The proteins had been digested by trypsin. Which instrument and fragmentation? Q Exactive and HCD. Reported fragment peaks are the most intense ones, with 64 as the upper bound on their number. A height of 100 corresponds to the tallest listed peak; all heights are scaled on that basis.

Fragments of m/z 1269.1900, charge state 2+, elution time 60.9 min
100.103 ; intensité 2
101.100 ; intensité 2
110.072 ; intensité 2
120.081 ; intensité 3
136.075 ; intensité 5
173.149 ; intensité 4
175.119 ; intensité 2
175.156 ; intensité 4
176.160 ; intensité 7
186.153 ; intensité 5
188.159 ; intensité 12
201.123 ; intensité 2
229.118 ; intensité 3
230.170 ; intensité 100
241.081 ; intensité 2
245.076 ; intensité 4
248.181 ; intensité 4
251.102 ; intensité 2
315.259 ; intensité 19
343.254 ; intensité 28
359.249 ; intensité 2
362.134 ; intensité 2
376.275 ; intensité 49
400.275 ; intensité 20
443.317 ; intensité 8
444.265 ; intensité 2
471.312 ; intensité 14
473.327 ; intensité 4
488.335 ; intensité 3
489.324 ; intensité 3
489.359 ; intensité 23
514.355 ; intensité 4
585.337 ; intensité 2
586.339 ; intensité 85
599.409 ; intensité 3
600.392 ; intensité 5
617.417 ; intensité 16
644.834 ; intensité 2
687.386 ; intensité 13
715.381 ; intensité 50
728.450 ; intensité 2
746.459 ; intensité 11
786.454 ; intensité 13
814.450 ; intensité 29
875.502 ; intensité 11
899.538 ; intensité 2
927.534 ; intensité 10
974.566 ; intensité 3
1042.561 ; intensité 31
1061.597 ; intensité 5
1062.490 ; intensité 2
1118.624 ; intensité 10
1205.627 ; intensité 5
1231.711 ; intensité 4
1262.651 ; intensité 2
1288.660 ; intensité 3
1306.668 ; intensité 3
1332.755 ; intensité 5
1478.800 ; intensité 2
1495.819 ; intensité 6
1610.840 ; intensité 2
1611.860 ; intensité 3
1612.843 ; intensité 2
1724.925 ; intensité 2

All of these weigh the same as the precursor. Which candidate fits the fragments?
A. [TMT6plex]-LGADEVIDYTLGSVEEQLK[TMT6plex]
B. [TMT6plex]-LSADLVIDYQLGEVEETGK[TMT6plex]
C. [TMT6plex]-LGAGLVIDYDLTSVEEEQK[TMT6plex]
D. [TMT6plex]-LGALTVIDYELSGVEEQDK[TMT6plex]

A; [TMT6plex]-LGADEVIDYTLGSVEEQLK[TMT6plex].

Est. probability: 99%
Assigned peaks: 376.275 [y1 +K[TMT6plex]] | 489.359 [y2 +L] | 617.417 [y3 +Q] | 746.459 [y4 +E] | 875.502 [y5 +E] | 974.566 [y6 +V] | 1061.597 [y7 +S] | 1118.624 [y8 +G] | 1231.711 [y9 +L] | 1332.755 [y10 +T] | 1495.819 [y11 +Y] | 1610.840 [y12 +D] | 343.254 [b1 +[TMT6plex]-L] | 400.275 [b2 +G] | 471.312 [b3 +A] | 586.339 [b4 +D] | 715.381 [b5 +E] | 814.450 [b6 +V] | 927.534 [b7 +I] | 1042.561 [b8 +D] | 1205.627 [b9 +Y] | 1306.668 [b10 +T] | 359.249 [y1-NH3] | 599.409 [y3-H2O] | 600.392 [y3-NH3] | 728.450 [y4-H2O] | 1478.800 [y11-NH3] | 1288.660 [b10-H2O] | 315.259 [a1] | 443.317 [a3] | 687.386 [a5] | 786.454 [a6] | 899.538 [a7] | 201.123 [internal-EV-CO] | 229.118 [internal-EV] | 245.076 [internal-DE] | 136.075 [immonium Y] | 230.170 [cleaved tag]